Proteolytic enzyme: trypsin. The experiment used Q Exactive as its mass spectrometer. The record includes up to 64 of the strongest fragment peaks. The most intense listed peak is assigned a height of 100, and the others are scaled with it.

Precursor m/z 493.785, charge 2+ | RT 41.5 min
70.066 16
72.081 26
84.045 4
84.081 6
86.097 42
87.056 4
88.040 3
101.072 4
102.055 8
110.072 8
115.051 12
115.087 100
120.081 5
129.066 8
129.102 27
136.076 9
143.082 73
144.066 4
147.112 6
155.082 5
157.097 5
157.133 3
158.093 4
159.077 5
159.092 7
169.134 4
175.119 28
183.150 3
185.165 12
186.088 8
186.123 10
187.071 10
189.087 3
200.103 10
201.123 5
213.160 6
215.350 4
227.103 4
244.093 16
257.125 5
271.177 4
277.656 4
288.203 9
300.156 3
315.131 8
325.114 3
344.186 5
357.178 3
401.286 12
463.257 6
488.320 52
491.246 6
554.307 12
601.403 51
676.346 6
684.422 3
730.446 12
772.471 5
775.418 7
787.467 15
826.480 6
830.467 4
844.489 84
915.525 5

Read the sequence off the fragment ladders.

Taking the precursor at m/z 493.785 with its charge of 2+, we get a neutral mass of 985.555 Da.

y series, reading in from the C-terminus, initial value water plus a proton (19.018):
y1 175.119: +156.101 = R
y2 288.203: +113.084 = L/I
y3 401.286: +113.083 = L/I
y4 488.320: +87.034 = S
y5 601.403: +113.083 = L/I
y6 730.446: +129.043 = E
y7 787.467: +57.021 = G
y8 844.489: +57.022 = G
y9 915.525: +71.036 = A
The last y ion falls 71.04 short of MH+, which corresponds to A

Stepping through the b ions from the N-terminus, beginning from a proton (1.007):
b2 143.082: +142.075 = maybe A + A
b3 200.103: +57.021 = G
b4 257.125: +57.022 = G

Spectrum assigned to AAGGELSLLR (calc. 985.556 Da). The ladders do not distinguish L from I.

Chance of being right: 0.99
What each peak is: 175.119 y1, 288.203 y2, 401.286 y3, 488.320 y4, 601.403 y5, 730.446 y6, 787.467 y7, 844.489 y8, 915.525 y9, 143.082 b2, 200.103 b3, 257.125 b4, 158.093 y1-NH3, 271.177 y2-NH3, 826.480 y8-H2O, 115.087 a2, 87.056 int(GG-CO), 101.072 int(AG-CO), 115.051 int(GG), 129.066 int(AG), 159.077 int(GE-CO), 186.088 int(AGG), 187.071 int(GE), 201.123 int(LS), 244.093 int(GGE), 300.156 int(GEL), 315.131 int(AGGE), 357.178 int(GGEL), 84.045 E-H2O immonium, 86.097 L/I immonium, 102.055 E immonium